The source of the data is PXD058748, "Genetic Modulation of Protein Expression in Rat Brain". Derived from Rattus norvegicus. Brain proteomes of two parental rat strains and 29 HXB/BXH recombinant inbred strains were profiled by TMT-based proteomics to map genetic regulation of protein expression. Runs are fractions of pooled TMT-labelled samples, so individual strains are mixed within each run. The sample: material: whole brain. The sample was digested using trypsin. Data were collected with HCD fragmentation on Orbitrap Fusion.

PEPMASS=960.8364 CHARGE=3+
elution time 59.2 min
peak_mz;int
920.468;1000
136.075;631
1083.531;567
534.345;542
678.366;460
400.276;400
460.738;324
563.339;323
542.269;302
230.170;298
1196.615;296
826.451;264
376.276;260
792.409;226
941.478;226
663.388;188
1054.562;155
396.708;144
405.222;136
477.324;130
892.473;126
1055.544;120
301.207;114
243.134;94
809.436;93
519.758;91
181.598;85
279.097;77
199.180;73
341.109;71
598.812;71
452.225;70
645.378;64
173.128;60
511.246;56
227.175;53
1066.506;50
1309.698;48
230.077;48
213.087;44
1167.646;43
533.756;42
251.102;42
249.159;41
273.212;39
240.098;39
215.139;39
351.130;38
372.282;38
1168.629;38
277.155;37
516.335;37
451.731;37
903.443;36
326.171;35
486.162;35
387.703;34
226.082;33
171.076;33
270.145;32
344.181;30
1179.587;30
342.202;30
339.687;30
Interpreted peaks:
376.276  y1
477.324  y2
534.345  y3
663.388  y4
826.451  y5
941.478  y6
1054.562  y7
1167.646  y8
301.207  b1
400.276  b2
563.339  b3
678.366  b4
792.409  b5
920.468  b6
1083.531  b7
1196.615  b8
1309.698  b9
516.335  y3-H2O
645.378  y4-H2O
903.443  b6-NH3
1066.506  b7-NH3
1179.587  b8-NH3
273.212  a1
372.282  a2
892.473  a6
199.180  internal LL-CO
215.139  internal LE-CO
227.175  internal LL
230.077  internal DN
243.134  internal LE
249.159  internal YL-CO
251.102  internal YD-CO
277.155  internal YL
279.097  internal YD
326.171  internal LET-H2O
342.202  internal LLD
344.181  internal LET
136.075  immonium Y
230.170  whole tag
Call: [TMT6plex]-AVYDNQYLLETSSLLDYEGTK[TMT6plex]
How sure: secure
Modifications: a TMT 6/10/11-plex tag on the N-terminus and a TMT 6/10/11-plex tag on K21; Share of listed intensity explained: 78%; Bonds covered: 17 of 20; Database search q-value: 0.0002; Neutral mass: 2879.487 Da; Order taken from the database: E10-S13